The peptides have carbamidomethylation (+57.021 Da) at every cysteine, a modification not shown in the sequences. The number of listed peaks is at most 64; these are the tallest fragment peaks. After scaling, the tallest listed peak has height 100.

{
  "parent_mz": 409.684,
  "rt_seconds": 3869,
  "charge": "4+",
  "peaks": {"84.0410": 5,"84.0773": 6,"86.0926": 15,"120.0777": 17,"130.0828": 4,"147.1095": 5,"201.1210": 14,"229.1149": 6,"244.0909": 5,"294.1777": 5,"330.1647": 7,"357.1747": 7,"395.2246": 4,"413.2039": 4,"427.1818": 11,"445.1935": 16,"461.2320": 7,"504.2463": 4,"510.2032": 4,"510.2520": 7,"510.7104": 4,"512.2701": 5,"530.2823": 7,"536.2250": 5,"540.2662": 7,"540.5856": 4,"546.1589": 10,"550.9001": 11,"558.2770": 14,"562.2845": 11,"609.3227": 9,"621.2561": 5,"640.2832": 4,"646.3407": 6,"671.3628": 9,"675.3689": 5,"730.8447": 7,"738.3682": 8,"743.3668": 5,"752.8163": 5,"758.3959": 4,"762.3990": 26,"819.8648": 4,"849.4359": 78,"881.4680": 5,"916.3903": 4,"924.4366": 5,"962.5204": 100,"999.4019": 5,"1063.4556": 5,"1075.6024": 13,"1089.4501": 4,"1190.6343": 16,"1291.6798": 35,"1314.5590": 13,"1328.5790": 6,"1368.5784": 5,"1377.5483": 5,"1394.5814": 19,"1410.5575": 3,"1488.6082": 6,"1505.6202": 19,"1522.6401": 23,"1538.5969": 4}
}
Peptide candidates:
1. IQDFLDQEVDTFK and a calcium ion in place of two protons (+37.947 Da), position not fixed by the fragments (fairly high, 90%)
Protein match: Thermosome subunit alpha (CPM_1359, A0A1N5VEY8); Taxon: Cuniculiplasma divulgatum; Measured neutral mass: 1634.707 Da
Ion assignments: y2 (294.1777) | b3 (357.1747) | y3 (395.2246) | b4 (504.2463) | y8²⁺ (510.2032) | y4 (510.2520) | y5 (609.3227) | y10²⁺ (640.2832) | y6 (738.3682) | y12-H2O²⁺ (752.8163) | y11-NH3 (1377.5483) | y11 (1394.5814) | y12-NH3 (1505.6202) | y12 (1522.6401)

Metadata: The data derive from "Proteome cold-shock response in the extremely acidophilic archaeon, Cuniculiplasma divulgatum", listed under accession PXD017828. Species: Cuniculiplasma divulgatum. Experimental condition: strain: S5 (JCM 30642T); material: cells; medium: modified DSMZ medium 88. The digestion used trypsin.